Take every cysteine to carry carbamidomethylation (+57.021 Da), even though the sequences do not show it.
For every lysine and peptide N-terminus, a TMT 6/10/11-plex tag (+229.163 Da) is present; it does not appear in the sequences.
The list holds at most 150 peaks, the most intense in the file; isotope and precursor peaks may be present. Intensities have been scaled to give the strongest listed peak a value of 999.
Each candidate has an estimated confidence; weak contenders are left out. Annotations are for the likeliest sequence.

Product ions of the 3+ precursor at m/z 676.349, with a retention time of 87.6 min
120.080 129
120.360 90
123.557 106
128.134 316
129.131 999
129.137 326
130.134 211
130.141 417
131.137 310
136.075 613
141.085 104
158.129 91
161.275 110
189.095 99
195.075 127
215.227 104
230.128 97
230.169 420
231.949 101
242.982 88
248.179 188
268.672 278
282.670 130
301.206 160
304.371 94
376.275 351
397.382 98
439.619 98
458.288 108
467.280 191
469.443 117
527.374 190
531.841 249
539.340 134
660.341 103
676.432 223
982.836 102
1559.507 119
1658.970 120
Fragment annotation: no ion series assigned
Rank 1: no confident match
Measured neutral mass: 2026.025 Da

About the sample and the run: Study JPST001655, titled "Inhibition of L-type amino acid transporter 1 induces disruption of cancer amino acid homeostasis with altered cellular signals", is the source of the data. This sample is of Homo sapiens origin. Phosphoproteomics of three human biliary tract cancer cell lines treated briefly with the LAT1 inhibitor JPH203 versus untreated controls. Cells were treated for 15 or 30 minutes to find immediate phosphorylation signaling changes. Sample details: material: biliary tract cancer cells; strain: KKU-100; time: 30 min; extract: Fe(III)-IMAC phosphopeptide enrichment. Digestion enzyme: trypsin. Data were collected on Q Exactive.